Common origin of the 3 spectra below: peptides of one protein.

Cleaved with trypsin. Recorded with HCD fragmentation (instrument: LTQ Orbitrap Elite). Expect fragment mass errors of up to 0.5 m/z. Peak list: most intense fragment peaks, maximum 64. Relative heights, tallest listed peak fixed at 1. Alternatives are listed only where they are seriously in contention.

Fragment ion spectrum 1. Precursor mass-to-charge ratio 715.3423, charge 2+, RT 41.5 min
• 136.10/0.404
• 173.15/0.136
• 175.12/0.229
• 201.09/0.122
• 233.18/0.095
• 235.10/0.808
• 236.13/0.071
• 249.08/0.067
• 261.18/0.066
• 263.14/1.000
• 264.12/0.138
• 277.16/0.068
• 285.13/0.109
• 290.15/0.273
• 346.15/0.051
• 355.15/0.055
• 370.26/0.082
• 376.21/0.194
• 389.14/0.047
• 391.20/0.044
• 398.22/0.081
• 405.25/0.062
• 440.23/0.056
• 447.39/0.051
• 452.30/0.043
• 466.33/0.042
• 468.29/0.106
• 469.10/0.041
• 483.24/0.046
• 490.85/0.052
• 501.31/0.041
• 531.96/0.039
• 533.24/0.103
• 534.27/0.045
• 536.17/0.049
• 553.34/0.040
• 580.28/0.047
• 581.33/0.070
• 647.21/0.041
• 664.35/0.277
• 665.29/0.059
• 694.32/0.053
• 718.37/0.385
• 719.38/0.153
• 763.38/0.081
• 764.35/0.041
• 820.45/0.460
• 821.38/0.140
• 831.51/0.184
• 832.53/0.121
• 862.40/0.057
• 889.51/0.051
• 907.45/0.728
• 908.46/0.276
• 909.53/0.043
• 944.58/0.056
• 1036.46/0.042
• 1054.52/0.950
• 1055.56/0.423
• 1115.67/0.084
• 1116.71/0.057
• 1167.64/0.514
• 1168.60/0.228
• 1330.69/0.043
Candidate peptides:
  VYIFSGVMQDDR (confidence 0.99)
What each peak is:
* 263.14 = b2+
* 1054.52 = y9+
* 235.10 = a2+
* 907.45 = y8+
* 1167.64 = y10+
* 820.45 = y7+
* 1055.56 = y9+ M+1
* 136.10 = Y immonium
* 664.35 = y5+
* 908.46 = y8+ M+1
* 290.15 = y2+
* 175.12 = y1+
* 1168.60 = y10+ M+1
* 376.21 = b3+
* 821.38 = y7+ M+1
* 533.24 = y4+
* 763.38 = y6+
* 405.25 = y3+
* 665.29 = y5+ M+1
* 889.51 = y8-H2O+
* 534.27 = y4+ M+1
* 1330.69 = y11+
* 1036.46 = y9-H2O+
* 764.35 = y6+ M+1
* 647.21 = y5-NH3+

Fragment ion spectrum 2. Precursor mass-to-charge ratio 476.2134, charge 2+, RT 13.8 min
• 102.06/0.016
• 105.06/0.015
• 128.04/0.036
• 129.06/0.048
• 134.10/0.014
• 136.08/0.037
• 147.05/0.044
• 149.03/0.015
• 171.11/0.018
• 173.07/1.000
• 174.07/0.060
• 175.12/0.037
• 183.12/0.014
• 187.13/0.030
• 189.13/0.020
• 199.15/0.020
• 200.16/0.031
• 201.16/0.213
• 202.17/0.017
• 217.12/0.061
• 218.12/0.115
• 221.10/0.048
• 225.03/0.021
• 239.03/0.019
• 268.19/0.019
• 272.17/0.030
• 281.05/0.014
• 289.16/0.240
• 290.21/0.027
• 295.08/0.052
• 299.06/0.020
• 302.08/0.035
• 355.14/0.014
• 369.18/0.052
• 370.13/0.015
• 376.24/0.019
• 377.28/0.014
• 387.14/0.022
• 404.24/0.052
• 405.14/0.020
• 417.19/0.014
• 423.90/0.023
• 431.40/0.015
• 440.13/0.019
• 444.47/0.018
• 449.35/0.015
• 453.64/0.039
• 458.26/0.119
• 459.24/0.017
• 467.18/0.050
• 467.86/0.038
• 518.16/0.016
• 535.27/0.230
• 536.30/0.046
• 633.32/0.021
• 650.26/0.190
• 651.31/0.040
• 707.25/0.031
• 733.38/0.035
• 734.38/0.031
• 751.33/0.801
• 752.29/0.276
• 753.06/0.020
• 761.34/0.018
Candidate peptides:
  SITDMDNR (confidence 0.99)
What each peak is:
* 173.07 = a2+
* 751.33 = y6+
* 752.29 = y6+ M+1
* 289.16 = y2+
* 535.27 = y4+
* 201.16 = b2+
* 650.26 = y5+
* 404.24 = y3+
* 536.30 = y4+ M+1
* 651.31 = y5+ M+1
* 175.12 = y1+
* 302.08 = b3+
* 733.38 = y6-H2O+
* 272.17 = y2-NH3+
* 387.14 = y3-NH3+
* 633.32 = y5-NH3+
* 405.14 = y3+ M+1

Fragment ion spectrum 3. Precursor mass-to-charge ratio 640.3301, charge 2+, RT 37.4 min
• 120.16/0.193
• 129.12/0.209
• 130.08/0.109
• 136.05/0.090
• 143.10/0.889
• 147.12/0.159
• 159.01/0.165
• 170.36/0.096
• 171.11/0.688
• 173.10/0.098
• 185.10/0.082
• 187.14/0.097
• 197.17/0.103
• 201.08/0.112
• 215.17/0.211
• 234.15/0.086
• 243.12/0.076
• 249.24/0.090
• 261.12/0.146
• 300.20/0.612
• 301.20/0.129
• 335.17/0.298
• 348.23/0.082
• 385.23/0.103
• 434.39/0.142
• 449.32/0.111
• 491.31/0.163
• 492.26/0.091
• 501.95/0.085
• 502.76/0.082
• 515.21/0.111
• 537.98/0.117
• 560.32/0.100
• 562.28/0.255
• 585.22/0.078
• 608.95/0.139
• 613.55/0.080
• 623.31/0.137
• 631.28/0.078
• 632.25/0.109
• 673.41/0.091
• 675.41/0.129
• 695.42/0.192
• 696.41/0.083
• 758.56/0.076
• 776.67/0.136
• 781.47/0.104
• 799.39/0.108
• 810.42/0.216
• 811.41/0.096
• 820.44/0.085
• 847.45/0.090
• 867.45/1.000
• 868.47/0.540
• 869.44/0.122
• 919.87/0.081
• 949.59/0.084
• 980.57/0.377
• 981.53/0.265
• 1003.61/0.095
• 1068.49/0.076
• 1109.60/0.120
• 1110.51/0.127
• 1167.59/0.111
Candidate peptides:
  GIEIGDGFGVTSK (confidence 0.99)
What each peak is:
* 867.45 = y9+
* 143.10 = a2+
* 171.11 = b2+
* 300.20 = b3+
* 868.47 = y9+ M+1
* 980.57 = y10+
* 335.17 = y3+
* 981.53 = y10+ M+1
* 810.42 = y8+
* 129.12 = y1-H2O+
* 120.16 = F immonium
* 695.42 = y7+
* 491.31 = y5+
* 147.12 = y1+
* 434.39 = y4+ or y9++
* 1109.60 = y11+
* 385.23 = a4+
* 811.41 = y8+ M+1
* 234.15 = y2+
* 696.41 = y7+ M+1
* 348.23 = y7++
* 585.22 = b6+
* 631.28 = p-H2O++

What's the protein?
Chorismate synthase (aroC, B8I5M1, Ruminiclostridium cellulolyticum).

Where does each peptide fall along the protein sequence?
VYIFSGVMQDDR (79-90), GIEIGDGFGVTSK (264-276), SITDMDNR (381-388).

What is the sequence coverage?
They cover 33 of 392 residues (8%).